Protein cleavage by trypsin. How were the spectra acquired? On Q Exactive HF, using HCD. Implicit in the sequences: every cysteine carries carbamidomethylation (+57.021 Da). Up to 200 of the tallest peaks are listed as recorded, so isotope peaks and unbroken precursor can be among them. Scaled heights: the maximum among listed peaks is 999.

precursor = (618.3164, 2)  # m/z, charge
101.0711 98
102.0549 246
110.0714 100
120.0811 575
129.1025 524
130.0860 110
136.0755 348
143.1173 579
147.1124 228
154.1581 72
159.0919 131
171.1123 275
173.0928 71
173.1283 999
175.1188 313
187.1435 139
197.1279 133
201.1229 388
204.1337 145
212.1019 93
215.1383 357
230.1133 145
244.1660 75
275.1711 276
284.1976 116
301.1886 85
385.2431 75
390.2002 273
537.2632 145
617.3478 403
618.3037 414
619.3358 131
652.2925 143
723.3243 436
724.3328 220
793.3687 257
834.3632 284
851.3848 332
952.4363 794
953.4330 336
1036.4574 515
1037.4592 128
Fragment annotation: 147.11 = y1 +K; 204.13 = y2 +G; 275.17 = y3 +A; 390.20 = y4 +D; 537.26 = y5 +F; 652.29 = y6 +D; 723.32 = y7 +A; 851.38 = y8 +Q; 952.44 = y9 +T; 171.11 = b2 +GL; 284.20 = b3 +I; 385.24 = b4 +T; 129.10 = y1-H2O; 130.09 = y1-NH3; 834.36 = y8-NH3; 143.12 = a2; 187.14 = int(IT-CO); 197.13 = int(IT-H2O); 212.10 = int(TQ-H2O); 215.14 = int(IT); 230.11 = int(TQ); 101.07 = Imm-Q; 120.08 = Imm-F; 724.33 = y7 13C; 953.43 = y9 13C
Call: GLITQADFDAGK (0.99)
Formula: C54H86N14O19
Calculated monoisotopic mass: 1234.6194 Da
Mass error: -0.9 ppm
Explained intensity: 59%
Cleavages seen: 10 of 11
Neutral mass: 1234.618 Da